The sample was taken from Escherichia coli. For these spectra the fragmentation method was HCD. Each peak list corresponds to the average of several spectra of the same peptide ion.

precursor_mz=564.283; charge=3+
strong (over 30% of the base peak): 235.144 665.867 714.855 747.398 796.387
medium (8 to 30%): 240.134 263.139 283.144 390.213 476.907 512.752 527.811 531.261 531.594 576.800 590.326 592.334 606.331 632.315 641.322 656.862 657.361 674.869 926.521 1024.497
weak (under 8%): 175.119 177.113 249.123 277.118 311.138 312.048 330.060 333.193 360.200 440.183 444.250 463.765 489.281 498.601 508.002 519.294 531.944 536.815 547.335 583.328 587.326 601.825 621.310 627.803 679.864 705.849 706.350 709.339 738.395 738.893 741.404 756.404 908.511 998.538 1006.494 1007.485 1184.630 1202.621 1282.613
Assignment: VYFEKPRT[+79.9663]TVGWK [favoured] or VYFEKPRTT[+79.9663]VGWK [outside chance]
The peaks do not settle the modification site.
Matched peaks (first sequence):
ion	m/z
a_2	235.144
y_11-H3PO4^2	665.867
y_11^2	714.855
y_12^2	796.387
b_2	263.139
y_10-H3PO4^2	592.334
internal-YF-CO	283.144
y_12^3 13C	531.594
y_3	390.213
y_9-H3PO4^2	527.811
y_9^2	576.800
y_12^3	531.261
y_8-H3PO4	926.521
y_10^2	641.322
y_8	1024.497
y_11^3	476.907
y_8^2	512.752
y_10-H2O^2	632.315
y_5	590.326
y_2	333.193
internal-YF	311.138
y_8-H3PO4^2	463.765
internal-FE	277.118
internal-FE-CO	249.123
y_11-H2O^2 13C	706.350
y_11-H2O^2	705.849
y_8-H2O	1006.494
y_4	489.281
y_8-H2O 13C	1007.485
internal-YFE	440.183